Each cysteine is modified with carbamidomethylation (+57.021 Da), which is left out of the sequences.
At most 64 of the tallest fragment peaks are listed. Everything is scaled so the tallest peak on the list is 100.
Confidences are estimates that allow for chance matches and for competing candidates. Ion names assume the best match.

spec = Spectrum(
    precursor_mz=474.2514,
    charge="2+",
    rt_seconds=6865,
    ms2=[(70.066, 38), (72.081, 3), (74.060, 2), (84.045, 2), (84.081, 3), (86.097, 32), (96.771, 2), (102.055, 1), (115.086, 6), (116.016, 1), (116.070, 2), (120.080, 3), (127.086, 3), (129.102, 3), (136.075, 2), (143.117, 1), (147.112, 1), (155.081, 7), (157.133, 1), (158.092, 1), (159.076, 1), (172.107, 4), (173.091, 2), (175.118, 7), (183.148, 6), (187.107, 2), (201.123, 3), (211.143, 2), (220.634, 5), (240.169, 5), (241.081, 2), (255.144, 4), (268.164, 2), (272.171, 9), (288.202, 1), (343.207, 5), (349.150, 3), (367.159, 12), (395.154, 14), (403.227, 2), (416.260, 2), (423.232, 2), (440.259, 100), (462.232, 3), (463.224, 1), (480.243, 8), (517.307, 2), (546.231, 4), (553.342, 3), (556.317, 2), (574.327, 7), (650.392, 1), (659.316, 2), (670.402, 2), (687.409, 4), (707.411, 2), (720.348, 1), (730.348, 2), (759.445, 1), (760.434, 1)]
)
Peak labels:
  175.118 y1 +R
  272.171 y2 +P
  343.207 y3 +A
  440.259 y4 +P
  220.634 y4²⁺
  553.342 y5 +L
  650.392 y6 +P
  707.411 y7 +G
  241.081 b2 +[Gln->pyro-Glu]-QE
  395.154 b4 +GP
  158.092 y1-NH3
  255.144 y2-NH3
  423.232 y4-NH3
  84.045 a1
  367.159 a4
  127.086 internal-GP-CO
  155.081 internal-GP
  183.148 internal-PL-CO
  211.143 internal-PL
  268.164 internal-GPL
  70.066 P immonium
  86.097 L/I immonium
  102.055 E immonium
Possible identities:
#1 [Gln->pyro-Glu]-QEGPLPAPR - almost certain, 99%
Mods: cyclisation to pyroglutamate on the N-terminus
Elemental formula: C42H66N12O13
Theoretical neutral mass: 946.4872 Da
Precursor error: +1.1 ppm
Stretches of unproven order: Q1-E2
Probable co-eluting peptide: KEQCLALGTQLR, charge 3, m/z 472.93; its peaks: y2 288.202, y3 416.260, y4 517.307, b4 546.231, y5 574.327, b5 659.316, y6 687.409, b6 730.348

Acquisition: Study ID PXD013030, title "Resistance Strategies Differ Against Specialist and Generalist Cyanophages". Conditions of this sample: organism: Synechococcus; treatment: cyanophage infection. The proteins underwent trypsin digestion. MS/MS on Q Exactive, fragmentation by HCD.